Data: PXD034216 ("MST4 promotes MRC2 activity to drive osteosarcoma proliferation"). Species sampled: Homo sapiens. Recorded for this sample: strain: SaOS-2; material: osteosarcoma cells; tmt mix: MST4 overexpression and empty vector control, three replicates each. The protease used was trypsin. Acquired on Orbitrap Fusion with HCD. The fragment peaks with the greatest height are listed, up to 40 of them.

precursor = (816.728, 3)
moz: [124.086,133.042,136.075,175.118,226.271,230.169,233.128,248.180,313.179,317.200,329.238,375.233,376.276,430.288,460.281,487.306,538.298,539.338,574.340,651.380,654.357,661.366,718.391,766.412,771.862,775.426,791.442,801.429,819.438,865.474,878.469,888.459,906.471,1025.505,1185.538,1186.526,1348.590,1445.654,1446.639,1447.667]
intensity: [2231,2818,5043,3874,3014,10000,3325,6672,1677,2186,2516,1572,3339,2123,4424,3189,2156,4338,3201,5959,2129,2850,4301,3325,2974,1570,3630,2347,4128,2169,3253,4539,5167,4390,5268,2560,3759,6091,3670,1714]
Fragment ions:
175.118: y1+
375.233: y3+
538.298: y4+
651.380: y5+
766.412: y6+
865.474: y7+
1025.505: y8+
1185.538: y9+
1348.590: y10+
1445.654: y11+
771.862: y12++
317.200: b1+
430.288: b2+
487.306: b3+
574.340: b4+
661.366: b5+
718.391: b6+
819.438: b7+
906.471: b8+
801.429: b7-H2O+
888.459: b8-H2O+
791.442: a7+
878.469: a8+
133.042: Imm-C(cam)
136.075: Imm-Y
230.169: tag ion
Putative IDs:
#1 (tmt)-SIGSSGTSPPYC(cam)C(cam)VDLYSLR: confident
Calculated monoisotopic mass: 2447.1664 Da
Share of listed intensity explained: 70%
Bond coverage: 18 of 19
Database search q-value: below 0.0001
Source protein: BCAS3 microtubule associated cell migration factor (BCAS3, Q9H6U6)
Position in protein: 154-173
Organism: Homo sapiens
Residues the ladder does not order: S18-L19